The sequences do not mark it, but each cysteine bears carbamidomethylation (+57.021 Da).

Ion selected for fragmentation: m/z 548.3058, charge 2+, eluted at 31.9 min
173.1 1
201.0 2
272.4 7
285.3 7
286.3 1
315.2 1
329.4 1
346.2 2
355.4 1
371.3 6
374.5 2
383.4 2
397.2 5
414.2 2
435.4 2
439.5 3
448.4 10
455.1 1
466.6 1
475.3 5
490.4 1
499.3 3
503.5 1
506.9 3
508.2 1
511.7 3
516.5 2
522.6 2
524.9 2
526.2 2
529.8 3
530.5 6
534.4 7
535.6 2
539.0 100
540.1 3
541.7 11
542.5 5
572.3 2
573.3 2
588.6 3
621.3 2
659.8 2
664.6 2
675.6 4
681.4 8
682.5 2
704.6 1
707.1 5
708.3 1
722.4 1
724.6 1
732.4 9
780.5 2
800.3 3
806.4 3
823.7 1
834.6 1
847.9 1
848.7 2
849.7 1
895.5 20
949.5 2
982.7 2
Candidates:
  LSYGSITNLK, probability 99%
Modified residues: none | Theoretical neutral mass: 1094.5972 Da | Precursor mass error: -0.1 ppm | Share of listed intensity explained: 49% | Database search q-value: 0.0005 | Residues the ladder does not order: L1-S2, S5-I6, T7-K10
Assignments:
201.0: b2
448.4: y8(2+)
475.3: y4
539.0: prec-H2O(2+)
675.6: y6
732.4: y7
895.5: y8

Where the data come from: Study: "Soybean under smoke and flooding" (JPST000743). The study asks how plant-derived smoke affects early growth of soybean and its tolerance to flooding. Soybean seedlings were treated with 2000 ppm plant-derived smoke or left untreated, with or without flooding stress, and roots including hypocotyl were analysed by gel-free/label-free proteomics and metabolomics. Sample details: organism: Glycine max. Proteins were digested with trypsin. Instrument: LTQ Orbitrap. MS2 resolution: low (0.5 m/z tolerance).